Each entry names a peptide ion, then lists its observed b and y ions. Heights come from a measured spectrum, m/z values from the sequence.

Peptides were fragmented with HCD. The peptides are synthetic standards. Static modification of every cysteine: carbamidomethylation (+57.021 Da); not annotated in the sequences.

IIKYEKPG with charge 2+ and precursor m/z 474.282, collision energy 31
173.09=65 (y2)
227.18=16 (b2)
301.19=24 (y3)
361.20=65 (y6++)
417.74=28 (y7++)
430.23=15 (y4)
518.33=7 (b4)
593.29=56 (y5)
647.38=5 (b5)
721.39=100 (y6)
775.47=4 (b6)
834.47=13 (y7)

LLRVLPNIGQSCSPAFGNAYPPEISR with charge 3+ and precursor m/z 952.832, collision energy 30
175.12=3 (y1)
262.15=5 (y2)
301.17=4 (y5++)
349.70=26 (y6++)
375.24=7 (y3)
383.28=4 (b3)
460.31=3 (b8++)
482.34=4 (b4)
504.28=1 (y4)
595.43=34 (b5)
601.33=15 (y5)
698.38=100 (y6)
709.86=8 (y13++)
803.94=2 (b15++)
806.52=11 (b7)
861.45=27 (y7)
877.47=3 (b16++)
919.61=14 (b8)
932.48=13 (y8)
976.63=7 (b9)
998.53=8 (b19++)
1046.53=9 (y9)
1103.55=23 (y10)
1191.72=4 (b11)
1250.62=9 (y11)
1321.65=3 (y12)
1351.75=3 (b12)
1418.71=15 (y13)
1438.78=9 (b13)
1505.74=3 (y14)
1606.87=1 (b15)

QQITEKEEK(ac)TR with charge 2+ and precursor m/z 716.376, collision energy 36
175.12=17 (y1)
257.12=27 (b2)
276.17=4 (y2)
416.73=4 (y6++)
446.27=19 (y3)
531.77=11 (y8++)
575.31=41 (y4)
588.32=7 (y9++)
704.36=48 (y5)
832.45=62 (y6)
961.49=46 (y7)
1062.54=100 (y8)
1175.63=54 (y9)

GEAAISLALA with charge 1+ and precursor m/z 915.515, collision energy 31
187.07=12 (b2)
203.14=10 (y2)
258.11=67 (b3)
274.18=10 (y3)
329.15=100 (b4)
442.23=40 (b5)
529.26=50 (b6)
642.35=32 (b7)
713.38=39 (b8)
826.47=6 (b9)

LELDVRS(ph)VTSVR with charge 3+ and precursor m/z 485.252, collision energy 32
175.12=44 (y1)
243.13=48 (b2)
274.19=5 (y2)
361.22=14 (y3)
442.72=5 (y7++)
462.27=16 (y4)
492.26=100 (y8++)
549.77=30 (y9++)
561.34=15 (y5)
606.31=98 (y10++)
670.83=34 (y11++)